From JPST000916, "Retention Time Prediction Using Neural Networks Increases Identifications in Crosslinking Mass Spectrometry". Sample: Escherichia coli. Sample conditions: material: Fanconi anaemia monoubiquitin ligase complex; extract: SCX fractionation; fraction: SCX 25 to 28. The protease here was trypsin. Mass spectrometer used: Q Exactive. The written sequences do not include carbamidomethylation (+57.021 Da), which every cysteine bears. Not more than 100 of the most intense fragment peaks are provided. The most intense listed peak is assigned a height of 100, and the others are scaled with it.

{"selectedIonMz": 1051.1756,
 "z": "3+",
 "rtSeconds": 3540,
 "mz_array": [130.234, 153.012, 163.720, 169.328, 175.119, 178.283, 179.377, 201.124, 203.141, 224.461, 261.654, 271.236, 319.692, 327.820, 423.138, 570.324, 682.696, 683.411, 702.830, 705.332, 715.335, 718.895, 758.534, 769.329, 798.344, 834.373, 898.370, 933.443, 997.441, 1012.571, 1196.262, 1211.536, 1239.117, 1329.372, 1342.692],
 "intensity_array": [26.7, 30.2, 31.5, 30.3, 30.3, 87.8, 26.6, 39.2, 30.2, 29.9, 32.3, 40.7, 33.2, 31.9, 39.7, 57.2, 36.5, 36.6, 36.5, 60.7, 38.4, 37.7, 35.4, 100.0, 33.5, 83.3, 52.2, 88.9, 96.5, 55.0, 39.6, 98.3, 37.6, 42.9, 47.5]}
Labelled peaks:
m/z 175.119: y1
m/z 769.329: y6
m/z 898.370: y7
m/z 997.441: y8
m/z 1211.536: y10
m/z 570.324: b6
m/z 683.411: b7
m/z 1012.571: b10
m/z 1342.692: b14
m/z 705.332: y6-CH4SO
m/z 834.373: y7-CH4SO
m/z 933.443: y8-CH4SO
Match: VGKEGVITVEDGTGLQDELDVVEGM(ox)QFDR
Probability: 0.90
Modifications: oxidation on M25; Elemental formula: C133H215N35O51S; Intensity explained: 49%; Cleavages seen: 9 of 28; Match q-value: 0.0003; Protein: Chaperonin GroEL (groEL, P0A6F7); Location: 169-197; Species: Escherichia coli; Stretches of unproven order: V1-V6, T8-E10, D11-G14, L15-L19, D20-V21, G24-D28